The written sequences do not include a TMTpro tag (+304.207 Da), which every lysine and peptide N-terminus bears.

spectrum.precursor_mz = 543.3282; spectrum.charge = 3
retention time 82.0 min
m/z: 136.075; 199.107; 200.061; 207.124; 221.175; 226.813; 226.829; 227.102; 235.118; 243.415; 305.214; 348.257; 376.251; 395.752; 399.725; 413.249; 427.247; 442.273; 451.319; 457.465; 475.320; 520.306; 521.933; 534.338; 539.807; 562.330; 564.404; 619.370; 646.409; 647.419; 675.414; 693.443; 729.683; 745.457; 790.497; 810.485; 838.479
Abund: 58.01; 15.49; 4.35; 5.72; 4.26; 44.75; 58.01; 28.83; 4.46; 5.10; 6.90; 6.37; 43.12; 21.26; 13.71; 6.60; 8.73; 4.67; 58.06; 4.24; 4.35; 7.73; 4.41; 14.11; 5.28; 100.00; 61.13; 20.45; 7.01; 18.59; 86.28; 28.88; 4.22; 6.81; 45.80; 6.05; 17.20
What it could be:
* AWIYPELK 0.99
PTMs: only the fixed ones
Molecular formula: C67[13C]14H124N12[15N]4O18
Cleavages seen: 7 of 7
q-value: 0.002
Protein's organism: Bdellovibrio bacteriovorus
Observed mass: 1626.963 Da
Identified fragments: 136.075 -> immonium Y; 199.107 -> int. PE-CO; 227.102 -> int. PE; 305.214 -> whole tag; 348.257 -> a1; 376.251 -> b1; 395.752 -> y4(2+); 451.319 -> y1; 534.338 -> a2; 562.330 -> b2; 564.404 -> y2; 647.419 -> a3; 675.414 -> b3; 693.443 -> y3; 790.497 -> y4; 810.485 -> a4; 838.479 -> b4

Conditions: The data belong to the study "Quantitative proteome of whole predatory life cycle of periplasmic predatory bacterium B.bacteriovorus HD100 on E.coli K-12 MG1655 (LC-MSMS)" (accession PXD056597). In terms of species, the sample is from Bdellovibrio bacteriovorus HD100. Sample details: strain: HD100 and K-12 MG1655; material: cell pellet; genotype: wild type; medium: Ca/HEPES buffer. Digestion protease: trypsin. The instrument in this experiment was Orbitrap Fusion Lumos.